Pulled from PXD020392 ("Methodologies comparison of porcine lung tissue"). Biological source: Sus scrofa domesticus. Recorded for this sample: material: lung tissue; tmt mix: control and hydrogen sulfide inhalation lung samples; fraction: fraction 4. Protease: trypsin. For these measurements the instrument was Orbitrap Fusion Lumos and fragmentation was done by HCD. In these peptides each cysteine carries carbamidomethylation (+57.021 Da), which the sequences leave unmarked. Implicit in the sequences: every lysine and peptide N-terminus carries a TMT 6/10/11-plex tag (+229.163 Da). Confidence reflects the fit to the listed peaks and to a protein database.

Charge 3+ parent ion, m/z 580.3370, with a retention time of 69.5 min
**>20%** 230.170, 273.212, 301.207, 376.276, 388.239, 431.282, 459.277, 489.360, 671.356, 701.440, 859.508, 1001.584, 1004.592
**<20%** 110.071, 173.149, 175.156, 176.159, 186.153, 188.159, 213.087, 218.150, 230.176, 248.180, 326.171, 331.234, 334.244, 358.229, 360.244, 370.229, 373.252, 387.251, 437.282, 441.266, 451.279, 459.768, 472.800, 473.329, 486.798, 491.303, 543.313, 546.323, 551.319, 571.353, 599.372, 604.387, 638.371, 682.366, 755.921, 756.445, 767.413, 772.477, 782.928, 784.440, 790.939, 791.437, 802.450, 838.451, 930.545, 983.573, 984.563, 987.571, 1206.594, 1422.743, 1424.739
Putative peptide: GKEQAEFDK, 0.90
Modifications: only the fixed ones | Formula: C69[13C]12H130N15[15N]3O23 | Share of listed intensity explained: 19% | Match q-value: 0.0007 | Residues whose order the peaks leave open: G1-E3
Fragment ions:
cleaved tag 230.170
y1 376.276
b3++ 387.251
b4++ 451.279
b5++ 486.798
y2 491.303
b6++ 551.319
y3 638.371
b8++ 682.366
y4 767.413
y5 838.451